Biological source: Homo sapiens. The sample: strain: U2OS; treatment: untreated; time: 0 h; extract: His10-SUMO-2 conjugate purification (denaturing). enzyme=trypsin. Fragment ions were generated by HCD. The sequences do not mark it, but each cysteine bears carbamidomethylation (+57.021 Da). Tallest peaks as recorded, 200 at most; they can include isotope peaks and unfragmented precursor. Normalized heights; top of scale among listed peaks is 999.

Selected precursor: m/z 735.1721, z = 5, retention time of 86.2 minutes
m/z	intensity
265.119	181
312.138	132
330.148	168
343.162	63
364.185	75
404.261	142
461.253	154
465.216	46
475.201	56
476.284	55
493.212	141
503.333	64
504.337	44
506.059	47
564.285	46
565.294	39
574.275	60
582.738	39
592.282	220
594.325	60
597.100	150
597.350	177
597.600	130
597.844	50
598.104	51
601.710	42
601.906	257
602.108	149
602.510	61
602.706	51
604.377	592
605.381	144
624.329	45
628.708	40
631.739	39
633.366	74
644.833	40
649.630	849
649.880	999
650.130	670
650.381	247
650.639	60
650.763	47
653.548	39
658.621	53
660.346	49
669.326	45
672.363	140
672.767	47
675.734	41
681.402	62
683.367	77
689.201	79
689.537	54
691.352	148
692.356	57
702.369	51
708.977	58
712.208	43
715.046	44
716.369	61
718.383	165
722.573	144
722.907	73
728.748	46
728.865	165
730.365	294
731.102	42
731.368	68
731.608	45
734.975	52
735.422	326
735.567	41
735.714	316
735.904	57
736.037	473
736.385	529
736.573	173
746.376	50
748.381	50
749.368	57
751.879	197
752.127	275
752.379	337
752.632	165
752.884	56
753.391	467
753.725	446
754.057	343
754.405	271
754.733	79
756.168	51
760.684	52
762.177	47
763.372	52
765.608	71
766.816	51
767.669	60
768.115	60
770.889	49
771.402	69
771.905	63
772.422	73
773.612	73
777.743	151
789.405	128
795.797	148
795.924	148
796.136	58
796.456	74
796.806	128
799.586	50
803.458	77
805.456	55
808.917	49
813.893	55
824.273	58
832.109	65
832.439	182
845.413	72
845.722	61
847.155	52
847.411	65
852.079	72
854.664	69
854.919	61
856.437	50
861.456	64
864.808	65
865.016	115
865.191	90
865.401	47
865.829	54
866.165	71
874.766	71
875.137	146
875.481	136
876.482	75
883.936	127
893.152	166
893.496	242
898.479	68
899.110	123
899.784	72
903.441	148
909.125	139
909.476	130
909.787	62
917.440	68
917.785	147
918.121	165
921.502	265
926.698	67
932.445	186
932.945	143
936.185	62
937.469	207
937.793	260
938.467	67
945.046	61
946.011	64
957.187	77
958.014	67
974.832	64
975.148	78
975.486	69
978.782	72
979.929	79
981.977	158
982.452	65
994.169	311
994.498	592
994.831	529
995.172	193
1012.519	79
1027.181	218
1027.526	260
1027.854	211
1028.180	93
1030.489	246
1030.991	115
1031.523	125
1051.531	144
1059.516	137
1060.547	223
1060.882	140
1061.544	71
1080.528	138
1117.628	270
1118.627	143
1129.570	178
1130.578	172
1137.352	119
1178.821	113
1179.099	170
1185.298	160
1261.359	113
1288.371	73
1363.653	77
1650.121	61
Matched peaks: y3 +TRK 404.261, y4 +V 503.333, y5 +T 604.377, y7 +WM 921.502, y7(2+) 461.253, y9 +PV 1117.628, y22(3+) 899.110, y23(3+) +D 937.469, y24(3+) +I 975.148, y25(3+) +G 994.169, y26(3+) +V 1027.181, b3 +PMT 330.148, b4 +Y 493.212, b5 +V 592.282, b6 +V 691.352, b7 +G 748.381, b8 +I 861.456, b22(3+) 852.079, b24(3+) +PV 917.440, y6-17 718.383, b3-18 312.138, b4-18 475.201, b5-18 574.275, b7-18 730.365, b20-18(2+) 1129.570, a4 465.216, a5 564.285, precursor(5+) 734.975, int TYV 364.185, y4 iso1 504.337, y5 iso1 605.381, b6 iso1 692.356, b7-18 iso1 731.368, y24(3+) iso1 975.486, y25(3+) iso1 994.498, y25(3+) iso2 994.831, y25(3+) iso3 995.172, y9 iso1 1118.627
Best candidate: PMTYVVGIDSDGWVRDVTQRYDPVWMTVTRK as its M+1 isotope
Probability correct: 90%
Mods: none
Molecular formula: C164H252N44O48S2
Source protein: DNA repair protein complementing XP-C cells (XPC, Q01831)
Location: 565-595
Taxon: Homo sapiens
Measured neutral mass: 3670.824 Da (M+1 peak)
Residues the ladder does not order: P1-T3, S10-D22, P23-V24, W25-M26, T29-K31